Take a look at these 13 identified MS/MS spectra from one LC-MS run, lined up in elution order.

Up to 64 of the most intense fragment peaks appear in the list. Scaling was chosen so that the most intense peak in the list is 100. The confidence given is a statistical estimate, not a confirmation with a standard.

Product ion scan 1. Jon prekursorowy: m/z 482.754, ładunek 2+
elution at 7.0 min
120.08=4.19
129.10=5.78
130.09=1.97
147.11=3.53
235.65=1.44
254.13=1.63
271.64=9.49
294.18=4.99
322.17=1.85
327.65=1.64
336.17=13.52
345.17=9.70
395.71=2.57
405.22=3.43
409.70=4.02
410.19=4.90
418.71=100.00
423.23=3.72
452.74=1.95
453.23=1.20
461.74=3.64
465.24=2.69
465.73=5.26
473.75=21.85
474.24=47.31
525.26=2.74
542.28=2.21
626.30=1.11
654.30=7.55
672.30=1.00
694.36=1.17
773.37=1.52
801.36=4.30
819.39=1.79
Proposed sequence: NRRDEFK (confidence 99%)
Molecular formula: C40H65N15O13
Calculated mass: 963.4886 Da
Cleavages seen: 4 of 6
Measured neutral mass: 963.493 Da
Peaks accounted for:
* 474.24 = p-NH3^2+
* 473.75 = p-H2O^2+
* 336.17 = b5^2+
* 271.64 = b4^2+
* 654.30 = b5-NH3
* 129.10 = y1-H2O
* 294.18 = y2
* 801.36 = b6-NH3
* 120.08 = immonium F
* 409.70 = b6^2+
* 423.23 = y3
* 147.11 = y1
* 405.22 = y3-H2O
* 525.26 = b4-NH3
* 542.28 = b4
* 130.09 = y1-NH3
* 327.65 = b5-NH3^2+
* 254.13 = b2-NH3
* 694.36 = y5

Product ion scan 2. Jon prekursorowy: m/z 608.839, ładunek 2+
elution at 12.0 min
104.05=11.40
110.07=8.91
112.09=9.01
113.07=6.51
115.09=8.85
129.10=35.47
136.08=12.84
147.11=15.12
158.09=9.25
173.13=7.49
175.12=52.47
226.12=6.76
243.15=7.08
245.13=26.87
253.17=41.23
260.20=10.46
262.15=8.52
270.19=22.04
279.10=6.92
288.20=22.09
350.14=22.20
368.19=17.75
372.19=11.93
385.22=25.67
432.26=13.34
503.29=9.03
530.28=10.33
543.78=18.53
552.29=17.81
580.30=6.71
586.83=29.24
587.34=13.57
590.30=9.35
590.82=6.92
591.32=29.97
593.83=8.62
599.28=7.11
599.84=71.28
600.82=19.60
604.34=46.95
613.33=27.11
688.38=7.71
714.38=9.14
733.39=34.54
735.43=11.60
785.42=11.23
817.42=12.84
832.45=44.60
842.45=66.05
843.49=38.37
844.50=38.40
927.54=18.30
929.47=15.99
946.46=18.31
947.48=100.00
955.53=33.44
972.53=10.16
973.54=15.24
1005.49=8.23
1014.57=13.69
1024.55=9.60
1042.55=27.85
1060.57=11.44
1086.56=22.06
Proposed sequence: IRDVETAGISR (confidence 99%)
Molecular formula: C50H89N17O18
Calculated mass: 1215.6571 Da
Cleavages seen: 10 of 10
Measured neutral mass: 1215.663 Da
Peaks accounted for:
* 947.48 = y9
* 599.84 = p-H2O^2+
* 842.45 = b8
* 175.12 = y1
* 604.34 = y6
* 832.45 = y8
* 253.17 = b2-NH3
* 733.39 = y7
* 955.53 = b9
* 1042.55 = b10
* 613.33 = b5
* 245.13 = y2-NH3
* 385.22 = b3
* 1086.56 = y10-NH3
* 270.19 = b2
* 543.78 = y10-NH3^2+
* 552.29 = y10^2+
* 368.19 = b3-NH3
* 929.47 = y9-H2O
* 1014.57 = a10
* 432.26 = y4
* 785.42 = b7
* 1024.55 = b10-H2O
* 158.09 = y1-NH3
* 714.38 = b6
* 503.29 = y5
* 112.09 = immonium R-NH3
* 262.15 = y2
* 243.15 = y5-H2O^2+

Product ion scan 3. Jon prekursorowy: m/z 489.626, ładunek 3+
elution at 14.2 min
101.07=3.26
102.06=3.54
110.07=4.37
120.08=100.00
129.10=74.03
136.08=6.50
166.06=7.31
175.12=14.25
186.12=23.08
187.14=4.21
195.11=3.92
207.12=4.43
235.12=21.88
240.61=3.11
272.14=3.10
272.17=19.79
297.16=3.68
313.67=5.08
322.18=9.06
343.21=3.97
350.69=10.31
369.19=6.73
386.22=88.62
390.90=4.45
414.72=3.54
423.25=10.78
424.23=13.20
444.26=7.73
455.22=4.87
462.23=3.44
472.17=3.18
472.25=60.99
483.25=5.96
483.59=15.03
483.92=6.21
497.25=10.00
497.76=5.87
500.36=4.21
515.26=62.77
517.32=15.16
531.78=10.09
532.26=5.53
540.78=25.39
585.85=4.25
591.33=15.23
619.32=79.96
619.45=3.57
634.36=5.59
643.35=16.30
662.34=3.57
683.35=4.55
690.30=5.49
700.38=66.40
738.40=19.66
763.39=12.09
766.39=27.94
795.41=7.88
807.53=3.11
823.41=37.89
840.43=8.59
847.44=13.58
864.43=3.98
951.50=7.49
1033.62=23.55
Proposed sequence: AKPHPEGLHVILR (confidence 90%)
Molecular formula: C67H111N21O16
Calculated mass: 1465.8518 Da
Cleavages seen: 6 of 12
Measured neutral mass: 1465.856 Da
Peaks accounted for:
* 1033.62 = y9
* 517.32 = y9^2+
* 175.12 = y1
* 423.25 = y11^3+
* 634.36 = y11^2+
* 390.90 = y10^3+
* 110.07 = immonium H
* 585.85 = y10^2+
* 500.36 = y4
* 102.06 = immonium E
* 807.53 = y7
Probable co-eluting peptide: RVSEFFGKEPNR [z=3] - b3 343.21, y3 386.22, b4 472.25, y4 515.26, b5 619.32, y5 643.35, y6 700.38, b6 766.39, b7 823.41, y7 847.44, b8 951.50

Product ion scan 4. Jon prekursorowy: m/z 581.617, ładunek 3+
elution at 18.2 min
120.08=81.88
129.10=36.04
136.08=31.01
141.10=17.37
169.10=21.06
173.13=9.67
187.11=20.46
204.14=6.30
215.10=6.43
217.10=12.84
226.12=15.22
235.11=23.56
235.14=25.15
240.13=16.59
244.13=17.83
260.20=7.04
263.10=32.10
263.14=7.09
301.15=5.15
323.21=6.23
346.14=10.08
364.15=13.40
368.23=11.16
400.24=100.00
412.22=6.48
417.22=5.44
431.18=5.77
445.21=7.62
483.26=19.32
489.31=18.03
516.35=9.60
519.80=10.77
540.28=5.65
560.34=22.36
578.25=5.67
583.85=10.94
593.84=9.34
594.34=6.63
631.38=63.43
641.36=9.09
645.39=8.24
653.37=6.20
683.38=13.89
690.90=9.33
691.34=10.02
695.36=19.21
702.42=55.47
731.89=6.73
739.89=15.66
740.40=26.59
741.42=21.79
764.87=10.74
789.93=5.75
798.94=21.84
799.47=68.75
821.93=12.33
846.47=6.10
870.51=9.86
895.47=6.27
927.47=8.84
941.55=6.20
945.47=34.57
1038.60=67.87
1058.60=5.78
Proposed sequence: DVFGYEHTVPTHQGR (confidence 90%)
Molecular formula: C77H111N23O24
Calculated mass: 1741.8172 Da
Cleavages seen: 4 of 14
Measured neutral mass: 1741.829 Da
Peaks accounted for:
* 120.08 = immonium F
* 136.08 = immonium Y
* 187.11 = a2
* 695.36 = y6
* 764.87 = y13^2+
* 691.34 = y12^2+
* 215.10 = b2
* 895.47 = y8
Probable co-eluting peptide: FDTVDKPAAPAAATQLK [z=3] - y2 260.20, b2 263.10, b3 364.15, y4 489.31, y5 560.34, b5 578.25, y6 631.38, y7 702.42, y8 799.47, y9 870.51, b9 945.47, y11 1038.60

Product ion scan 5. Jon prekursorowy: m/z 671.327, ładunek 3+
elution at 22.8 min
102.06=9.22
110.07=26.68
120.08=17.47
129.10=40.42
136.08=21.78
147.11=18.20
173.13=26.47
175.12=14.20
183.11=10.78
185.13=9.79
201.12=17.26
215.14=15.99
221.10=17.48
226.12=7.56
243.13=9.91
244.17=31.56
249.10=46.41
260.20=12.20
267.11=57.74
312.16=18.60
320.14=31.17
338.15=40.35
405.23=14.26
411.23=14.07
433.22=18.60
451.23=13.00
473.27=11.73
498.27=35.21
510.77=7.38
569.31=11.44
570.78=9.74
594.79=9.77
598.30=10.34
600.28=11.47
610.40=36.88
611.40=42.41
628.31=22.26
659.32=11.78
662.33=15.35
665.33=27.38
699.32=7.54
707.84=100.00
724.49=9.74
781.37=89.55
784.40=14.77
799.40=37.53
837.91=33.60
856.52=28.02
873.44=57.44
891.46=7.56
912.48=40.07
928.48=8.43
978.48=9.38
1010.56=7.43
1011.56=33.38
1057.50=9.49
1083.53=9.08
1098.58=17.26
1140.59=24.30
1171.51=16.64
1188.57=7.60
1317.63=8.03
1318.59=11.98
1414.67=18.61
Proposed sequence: EHAIFPEMEADRVENPK (confidence 99%)
Molecular formula: C87H134N24O29S
Calculated mass: 2010.9469 Da
Cleavages seen: 10 of 16
Measured neutral mass: 2010.959 Da
Peaks accounted for:
* 707.84 = y12^2+
* 781.37 = y13^2+
* 267.11 = b2
* 873.44 = y15^2+
* 249.10 = b2-H2O
* 129.10 = y1-H2O
* 338.15 = b3
* 837.91 = y14^2+
* 244.17 = y2
* 320.14 = b3-H2O
* 665.33 = p-H2O^3+
* 110.07 = immonium H
* 628.31 = y16^3+
* 1414.67 = y12
* 433.22 = b4-H2O
* 147.11 = y1
* 120.08 = immonium F
* 451.23 = b4
* 659.32 = y11^2+
* 598.30 = b5
* 185.13 = int AI
* 594.79 = y10^2+
* 102.06 = a1
* 928.48 = y8
* 1317.63 = y11
* 1188.57 = y10
* 226.12 = b4^2+
* 699.32 = y12-NH3^2+

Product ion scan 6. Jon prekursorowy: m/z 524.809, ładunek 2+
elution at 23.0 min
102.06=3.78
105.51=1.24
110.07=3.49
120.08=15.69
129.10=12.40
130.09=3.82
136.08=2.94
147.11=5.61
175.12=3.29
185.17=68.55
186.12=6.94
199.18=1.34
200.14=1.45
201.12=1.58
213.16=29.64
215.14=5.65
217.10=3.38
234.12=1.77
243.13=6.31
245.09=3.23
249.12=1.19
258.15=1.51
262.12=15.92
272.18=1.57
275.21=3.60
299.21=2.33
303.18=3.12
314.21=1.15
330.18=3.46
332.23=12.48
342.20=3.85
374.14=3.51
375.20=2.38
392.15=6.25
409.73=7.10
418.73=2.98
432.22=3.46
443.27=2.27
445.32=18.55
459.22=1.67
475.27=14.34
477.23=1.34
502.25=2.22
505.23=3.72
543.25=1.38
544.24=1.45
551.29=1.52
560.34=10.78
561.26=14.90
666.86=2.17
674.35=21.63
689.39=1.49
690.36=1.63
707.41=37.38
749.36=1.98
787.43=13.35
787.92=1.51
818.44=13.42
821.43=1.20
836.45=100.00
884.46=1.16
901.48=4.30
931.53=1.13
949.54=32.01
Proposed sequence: VLEFDIGKK (confidence 99%)
Molecular formula: C49H81N11O14
Calculated mass: 1047.5964 Da
Cleavages seen: 8 of 8
Measured neutral mass: 1047.603 Da
Peaks accounted for:
* 836.45 = y7
* 185.17 = a2
* 707.41 = y6
* 949.54 = y8
* 213.16 = b2
* 445.32 = y4
* 120.08 = immonium F
* 475.27 = y8^2+
* 818.44 = y7-H2O
* 332.23 = y3
* 129.10 = y1-H2O
* 560.34 = y5
* 409.73 = y7-H2O^2+
* 186.12 = int GK
* 243.13 = int LE
* 392.15 = int EFD
* 215.14 = int LE-CO
* 147.11 = y1
* 342.20 = b3
* 130.09 = y1-NH3
* 102.06 = immonium E
* 505.23 = int LEFD
* 275.21 = y2
* 374.14 = int EFD-H2O
* 418.73 = y7^2+
* 299.21 = int IGK
* 931.53 = y8-H2O
Probable co-eluting peptide: FNIIEEQR [z=2] - y1 175.12, b2 262.12, y2 303.18, b3 375.20, y3 432.22, y4 561.26, y5 674.35, y6 787.43, y7 901.48

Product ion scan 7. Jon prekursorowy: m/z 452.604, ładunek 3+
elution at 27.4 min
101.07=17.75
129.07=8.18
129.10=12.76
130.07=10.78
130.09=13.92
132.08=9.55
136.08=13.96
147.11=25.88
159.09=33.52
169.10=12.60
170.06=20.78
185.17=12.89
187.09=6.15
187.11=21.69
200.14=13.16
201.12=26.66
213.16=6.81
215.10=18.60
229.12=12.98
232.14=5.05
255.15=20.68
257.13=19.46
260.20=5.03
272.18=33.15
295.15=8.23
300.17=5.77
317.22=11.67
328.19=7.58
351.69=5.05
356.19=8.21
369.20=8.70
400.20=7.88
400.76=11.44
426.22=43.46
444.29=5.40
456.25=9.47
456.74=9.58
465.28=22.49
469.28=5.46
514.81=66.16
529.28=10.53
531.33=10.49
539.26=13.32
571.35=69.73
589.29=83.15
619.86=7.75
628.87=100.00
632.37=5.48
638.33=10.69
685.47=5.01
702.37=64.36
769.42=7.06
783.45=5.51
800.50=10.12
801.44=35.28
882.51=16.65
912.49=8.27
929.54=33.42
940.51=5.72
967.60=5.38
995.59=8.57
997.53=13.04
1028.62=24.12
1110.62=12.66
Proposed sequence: VDIVEDRVLGLK (confidence 99%)
Molecular formula: C60H106N16O19
Calculated mass: 1354.7820 Da
Cleavages seen: 9 of 11
Measured neutral mass: 1354.790 Da
Peaks accounted for:
* 628.87 = y11^2+
* 571.35 = y10^2+
* 514.81 = y9^2+
* 929.54 = y8
* 147.11 = y1
* 1028.62 = y9
* 465.28 = y8^2+
* 187.11 = a2
* 215.10 = b2
* 130.09 = y1-NH3
* 129.10 = y1-H2O
* 317.22 = y3
* 400.76 = y7^2+
* 800.50 = y7
* 619.86 = y11-H2O^2+
* 328.19 = b3
* 260.20 = y2
* 685.47 = y6
Probable co-eluting peptide: WLGAQVLYGHGR [z=3] - y2 232.14, b2 300.17, y3 369.20, y4 426.22, y5 589.29, y6 702.37, y7 801.44

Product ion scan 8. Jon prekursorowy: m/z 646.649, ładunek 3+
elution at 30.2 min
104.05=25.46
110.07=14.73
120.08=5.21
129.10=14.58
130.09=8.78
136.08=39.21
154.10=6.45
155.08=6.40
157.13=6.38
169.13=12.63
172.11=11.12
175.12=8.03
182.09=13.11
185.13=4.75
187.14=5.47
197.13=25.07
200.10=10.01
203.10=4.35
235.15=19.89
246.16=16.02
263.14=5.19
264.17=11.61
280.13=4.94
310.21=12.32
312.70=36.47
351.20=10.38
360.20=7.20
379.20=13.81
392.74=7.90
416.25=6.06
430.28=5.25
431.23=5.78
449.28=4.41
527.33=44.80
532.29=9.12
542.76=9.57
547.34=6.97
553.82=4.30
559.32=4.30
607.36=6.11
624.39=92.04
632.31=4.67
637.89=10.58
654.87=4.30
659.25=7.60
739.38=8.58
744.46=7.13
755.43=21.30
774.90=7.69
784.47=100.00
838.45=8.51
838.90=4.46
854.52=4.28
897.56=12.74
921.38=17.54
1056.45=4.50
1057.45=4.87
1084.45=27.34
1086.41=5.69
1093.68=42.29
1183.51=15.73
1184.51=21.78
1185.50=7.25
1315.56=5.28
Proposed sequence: YVDGSHFDYVMPPAIAR (confidence 99%)
Molecular formula: C89H128N22O25S
Calculated mass: 1936.9142 Da
Cleavages seen: 7 of 16
Measured neutral mass: 1936.925 Da
Peaks accounted for:
* 624.39 = y6
* 527.33 = y5
* 136.08 = immonium Y
* 312.70 = y6^2+
* 104.05 = immonium M
* 1184.51 = b10 isotope
* 755.43 = y7
* 235.15 = a2
* 921.38 = b8
* 246.16 = y2
* 1183.51 = b10
* 110.07 = immonium H
* 264.17 = y5^2+
* 157.13 = int AI-CO
* 607.36 = y6-NH3
* 430.28 = y4
* 120.08 = immonium F
* 263.14 = b2
* 185.13 = int AI
Probable co-eluting peptide: QAPVIPLITGQR [z=2] - b2 200.10, y3 360.20, y7 784.47, y8 897.56, y10 1093.68

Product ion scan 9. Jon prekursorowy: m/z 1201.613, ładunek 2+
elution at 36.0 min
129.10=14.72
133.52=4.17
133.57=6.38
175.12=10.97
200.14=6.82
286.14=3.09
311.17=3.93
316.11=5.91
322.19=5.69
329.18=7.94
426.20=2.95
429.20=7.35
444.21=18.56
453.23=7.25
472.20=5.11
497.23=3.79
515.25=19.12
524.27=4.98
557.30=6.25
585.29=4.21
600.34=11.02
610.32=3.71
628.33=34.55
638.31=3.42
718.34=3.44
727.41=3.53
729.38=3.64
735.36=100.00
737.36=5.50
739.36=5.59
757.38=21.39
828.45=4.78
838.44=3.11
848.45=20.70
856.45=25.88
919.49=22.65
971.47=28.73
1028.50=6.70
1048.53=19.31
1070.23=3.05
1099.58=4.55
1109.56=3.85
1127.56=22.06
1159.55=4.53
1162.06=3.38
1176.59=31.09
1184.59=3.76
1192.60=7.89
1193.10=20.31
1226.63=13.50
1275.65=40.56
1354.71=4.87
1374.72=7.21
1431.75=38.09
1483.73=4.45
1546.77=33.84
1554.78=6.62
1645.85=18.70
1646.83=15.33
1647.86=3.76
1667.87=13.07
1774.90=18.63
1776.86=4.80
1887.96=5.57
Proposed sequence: AKEDAIEVDGVVQEALPNAMFR (confidence 99%)
Molecular formula: C104H168N28O35S
Calculated mass: 2401.1948 Da
Cleavages seen: 20 of 21
Measured neutral mass: 2401.211 Da
Peaks accounted for:
* 735.36 = y6
* 1275.65 = y11
* 1431.75 = y13
* 628.33 = b6
* 1546.77 = y14
* 1176.59 = y10
* 971.47 = b9
* 856.45 = b8
* 919.49 = y8
* 1127.56 = b11
* 757.38 = b7
* 848.45 = y7
* 1193.10 = p-NH3^2+
* 1048.53 = y9
* 515.25 = b5
* 1645.85 = y15
* 1774.90 = y16
* 444.21 = b4
* 1226.63 = b12
* 1667.87 = b16
* 600.34 = a6
* 175.12 = y1
* 329.18 = b3
* 1192.60 = p-H2O^2+
* 429.20 = int EDAI
* 453.23 = y3
* 1374.72 = y12
* 200.14 = b2
* 1028.50 = b10
* 1554.78 = b15
* 316.11 = int EDA
* 322.19 = y2
* 739.36 = b7-H2O
* 1887.96 = y17
* 524.27 = y4
* 828.45 = a8
* 1159.55 = y10-NH3
* 1483.73 = b14
* 311.17 = b3-H2O
* 1109.56 = b11-H2O
* 497.23 = b5-H2O
* 610.32 = b6-H2O
* 729.38 = a7
* 718.34 = y6-NH3
* 638.31 = y5
* 838.44 = b8-H2O
* 426.20 = b4-H2O

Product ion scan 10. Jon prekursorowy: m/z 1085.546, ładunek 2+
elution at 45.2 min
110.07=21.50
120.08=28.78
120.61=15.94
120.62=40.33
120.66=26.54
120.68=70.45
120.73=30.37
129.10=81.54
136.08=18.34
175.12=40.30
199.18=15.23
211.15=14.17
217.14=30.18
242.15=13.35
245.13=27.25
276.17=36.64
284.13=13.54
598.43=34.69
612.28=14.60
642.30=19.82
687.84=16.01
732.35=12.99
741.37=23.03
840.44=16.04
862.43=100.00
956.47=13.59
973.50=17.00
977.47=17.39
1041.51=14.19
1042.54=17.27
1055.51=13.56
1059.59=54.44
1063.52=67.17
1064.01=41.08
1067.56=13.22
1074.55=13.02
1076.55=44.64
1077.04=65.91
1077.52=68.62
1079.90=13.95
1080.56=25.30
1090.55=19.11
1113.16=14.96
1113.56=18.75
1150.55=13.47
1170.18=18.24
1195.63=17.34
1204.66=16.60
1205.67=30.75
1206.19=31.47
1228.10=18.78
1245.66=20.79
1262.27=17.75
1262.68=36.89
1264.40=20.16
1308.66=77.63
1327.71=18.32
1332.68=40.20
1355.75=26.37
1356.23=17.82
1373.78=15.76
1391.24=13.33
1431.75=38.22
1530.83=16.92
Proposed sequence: (pyro)-QSRQELQNLLDTLNEETR (confidence 90%)
Molecular formula: C89H148N28O35
Calculated mass: 2169.0662 Da
Cleavages seen: 5 of 17
Measured neutral mass: 2169.077 Da
Peaks accounted for:
* 862.43 = y7
* 1308.66 = b11
* 1063.52 = b9-NH3
* 1077.04 = p-NH3^2+
* 1076.55 = p-H2O^2+
* 175.12 = y1
* 276.17 = y2
* 1080.56 = b9
* 1090.55 = y9
* 612.28 = b5

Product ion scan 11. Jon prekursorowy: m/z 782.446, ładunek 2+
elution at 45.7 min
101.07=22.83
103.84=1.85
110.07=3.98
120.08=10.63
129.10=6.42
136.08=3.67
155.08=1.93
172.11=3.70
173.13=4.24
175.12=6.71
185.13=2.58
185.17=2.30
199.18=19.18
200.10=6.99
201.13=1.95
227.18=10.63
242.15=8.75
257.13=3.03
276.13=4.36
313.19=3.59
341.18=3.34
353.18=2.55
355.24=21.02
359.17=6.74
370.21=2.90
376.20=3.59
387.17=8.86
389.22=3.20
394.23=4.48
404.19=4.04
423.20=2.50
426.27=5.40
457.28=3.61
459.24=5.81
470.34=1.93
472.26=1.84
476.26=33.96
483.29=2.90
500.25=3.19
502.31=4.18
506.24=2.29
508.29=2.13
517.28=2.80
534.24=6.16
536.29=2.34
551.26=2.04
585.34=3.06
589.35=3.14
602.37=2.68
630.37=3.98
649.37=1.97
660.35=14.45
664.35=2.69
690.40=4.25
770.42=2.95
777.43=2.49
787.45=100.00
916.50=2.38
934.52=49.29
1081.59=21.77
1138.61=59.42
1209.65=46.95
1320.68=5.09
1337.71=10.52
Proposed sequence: LLQAGFFPTLPGFR (confidence 99%)
Molecular formula: C77H114N18O17
Calculated mass: 1562.8609 Da
Cleavages seen: 10 of 13
Measured neutral mass: 1562.877 Da
Peaks accounted for:
* 787.45 = y7
* 1138.61 = y10
* 934.52 = y8
* 1209.65 = y11
* 476.26 = y4
* 101.07 = immonium Q
* 1081.59 = y9
* 355.24 = b3
* 199.18 = a2
* 660.35 = y12-H2O^2+
* 120.08 = immonium F
* 227.18 = b2
* 1337.71 = y12
* 242.15 = int LQ
* 200.10 = int QA
* 175.12 = y1
* 459.24 = y4-NH3
* 426.27 = b4
* 1320.68 = y12-NH3
* 394.23 = y7^2+
* 276.13 = int AGF
* 690.40 = y6
* 404.19 = int QAGF
* 630.37 = b6
* 172.11 = int QA-CO
* 313.19 = int LQA
* 589.35 = y5
* 257.13 = int QAG
* 770.42 = y7-NH3
* 370.21 = int LQAG
* 483.29 = b5
* 602.37 = a6
* 423.20 = int AGFF
* 777.43 = b7
* 916.50 = y8-H2O
* 155.08 = int PG

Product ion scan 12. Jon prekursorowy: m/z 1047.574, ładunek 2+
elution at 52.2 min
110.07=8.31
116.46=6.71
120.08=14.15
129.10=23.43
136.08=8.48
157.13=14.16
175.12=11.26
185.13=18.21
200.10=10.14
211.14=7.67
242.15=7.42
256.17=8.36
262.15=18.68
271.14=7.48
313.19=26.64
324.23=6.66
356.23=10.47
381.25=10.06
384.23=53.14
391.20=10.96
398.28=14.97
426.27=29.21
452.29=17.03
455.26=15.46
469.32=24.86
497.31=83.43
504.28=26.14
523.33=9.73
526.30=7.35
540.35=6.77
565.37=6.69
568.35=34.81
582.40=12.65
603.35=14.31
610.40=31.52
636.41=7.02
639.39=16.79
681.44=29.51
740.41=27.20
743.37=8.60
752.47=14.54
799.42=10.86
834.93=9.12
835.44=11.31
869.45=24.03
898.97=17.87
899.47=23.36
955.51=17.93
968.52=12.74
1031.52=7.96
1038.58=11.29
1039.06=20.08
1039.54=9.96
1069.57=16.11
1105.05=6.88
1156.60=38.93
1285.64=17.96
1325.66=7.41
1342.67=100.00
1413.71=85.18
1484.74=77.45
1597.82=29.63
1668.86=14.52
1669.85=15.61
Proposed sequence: ALIGAALAAGESTVEHVLESR (confidence 99%)
Molecular formula: C90H152N26O31
Calculated mass: 2093.1117 Da
Cleavages seen: 18 of 20
Measured neutral mass: 2093.133 Da
Peaks accounted for:
* 1342.67 = y12
* 1413.71 = y13
* 497.31 = b6
* 1484.74 = y14
* 1156.60 = y10
* 610.40 = b7
* 1597.82 = y15
* 681.44 = b8
* 426.27 = b5
* 740.41 = y6
* 313.19 = int IGAA
* 504.28 = y4
* 469.32 = a6
* 869.45 = y7
* 899.47 = y18^2+ isotope
* 1039.06 = p-NH3^2+
* 262.15 = y2
* 185.13 = b2
* 1285.64 = y11
* 955.51 = y19^2+
* 898.97 = y18^2+
* 1069.57 = y9
* 752.47 = b9
* 1668.86 = y16
* 603.35 = y5
* 157.13 = a2
* 968.52 = y8
* 582.40 = a7
* 1038.58 = p-H2O^2+
* 175.12 = y1
* 391.20 = y3
* 799.42 = y15^2+
* 200.10 = int GAA
* 834.93 = y16^2+
* 256.17 = int AAL
* 110.07 = immonium H
* 242.15 = int IGA

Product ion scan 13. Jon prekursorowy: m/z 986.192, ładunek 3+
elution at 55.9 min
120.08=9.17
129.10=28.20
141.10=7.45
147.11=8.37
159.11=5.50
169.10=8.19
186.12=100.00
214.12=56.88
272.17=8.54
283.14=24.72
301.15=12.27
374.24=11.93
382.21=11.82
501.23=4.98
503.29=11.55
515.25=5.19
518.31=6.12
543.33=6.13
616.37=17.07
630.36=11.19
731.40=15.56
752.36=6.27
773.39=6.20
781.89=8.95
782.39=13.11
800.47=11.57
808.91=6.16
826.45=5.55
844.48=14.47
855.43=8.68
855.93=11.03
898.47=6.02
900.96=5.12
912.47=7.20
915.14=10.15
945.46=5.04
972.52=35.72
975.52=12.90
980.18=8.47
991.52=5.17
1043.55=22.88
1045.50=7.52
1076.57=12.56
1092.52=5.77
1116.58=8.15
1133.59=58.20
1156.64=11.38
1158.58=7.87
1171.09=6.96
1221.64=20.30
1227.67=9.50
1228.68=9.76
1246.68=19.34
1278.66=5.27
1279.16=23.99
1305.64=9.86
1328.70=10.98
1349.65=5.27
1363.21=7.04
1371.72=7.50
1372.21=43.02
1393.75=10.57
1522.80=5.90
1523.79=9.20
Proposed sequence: GGDSALFDAVLRDGELLAIAGDGISGTLPR (confidence 90%)
Molecular formula: C128H210N36O44
Calculated mass: 2955.5302 Da
Cleavages seen: 11 of 29
Measured neutral mass: 2955.554 Da
Peaks accounted for:
* 972.52 = y10
* 1043.55 = y11
* 800.47 = y8
* 1156.64 = y12
* 630.36 = y6
* 1228.68 = y24^2+
* 1227.67 = y13
* 120.08 = immonium F
* 272.17 = y2
* 980.18 = p-H2O^3+
* 752.36 = b15^2+
* 808.91 = b16^2+
* 543.33 = y5
* 898.47 = y9-NH3
* 900.96 = b18^2+
* 501.23 = b6

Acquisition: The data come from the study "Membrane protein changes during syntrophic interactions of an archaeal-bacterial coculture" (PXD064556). Species listed for the study: Nitratidesulfovibrio vulgaris str. Hildenborough and Methanococcus maripaludis S2. Sample conditions: material: whole cells; medium: CCMA medium, anaerobic, 37 °C; time: stationary phase. Protease used: trypsin. The mass spectrometer used was Orbitrap Exploris 480, with HCD as the fragmentation method.